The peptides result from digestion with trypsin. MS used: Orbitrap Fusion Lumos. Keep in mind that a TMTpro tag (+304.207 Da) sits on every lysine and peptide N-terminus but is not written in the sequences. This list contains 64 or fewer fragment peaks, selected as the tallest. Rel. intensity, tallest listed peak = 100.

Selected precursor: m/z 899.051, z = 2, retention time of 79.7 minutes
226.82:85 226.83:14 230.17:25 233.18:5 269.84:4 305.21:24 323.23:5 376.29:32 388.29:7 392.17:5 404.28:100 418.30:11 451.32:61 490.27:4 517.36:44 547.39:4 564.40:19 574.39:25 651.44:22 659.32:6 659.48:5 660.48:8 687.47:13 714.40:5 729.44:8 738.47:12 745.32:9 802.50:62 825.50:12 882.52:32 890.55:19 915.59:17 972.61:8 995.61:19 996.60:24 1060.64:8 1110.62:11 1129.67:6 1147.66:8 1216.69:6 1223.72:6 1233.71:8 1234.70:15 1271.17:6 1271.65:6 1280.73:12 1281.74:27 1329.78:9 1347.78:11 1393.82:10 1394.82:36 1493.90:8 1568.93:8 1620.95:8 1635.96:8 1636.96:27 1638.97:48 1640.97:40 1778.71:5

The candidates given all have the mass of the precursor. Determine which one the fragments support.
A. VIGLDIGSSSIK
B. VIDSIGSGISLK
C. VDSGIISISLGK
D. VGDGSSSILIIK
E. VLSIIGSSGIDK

Result: A, VIGLDIGSSSIK. Matched ions (b and y): 19 for A, 8 for B, 3 for C, 5 for D and 5 for E.

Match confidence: confident, 99%
Assignments:
- 451.32: y1
- 564.40: y2
- 651.44: y3
- 738.47: y4
- 825.50: y5
- 882.52: y6
- 995.61: y7
- 1110.62: y8
- 1223.72: y9
- 1280.73: y10
- 1393.82: y11
- 404.28: b1
- 517.36: b2
- 574.39: b3
- 687.47: b4
- 802.50: b5
- 915.59: b6
- 972.61: b7
- 1233.71: b10
- 376.29: a1
- 890.55: p-NH3++
- 305.21: intact tag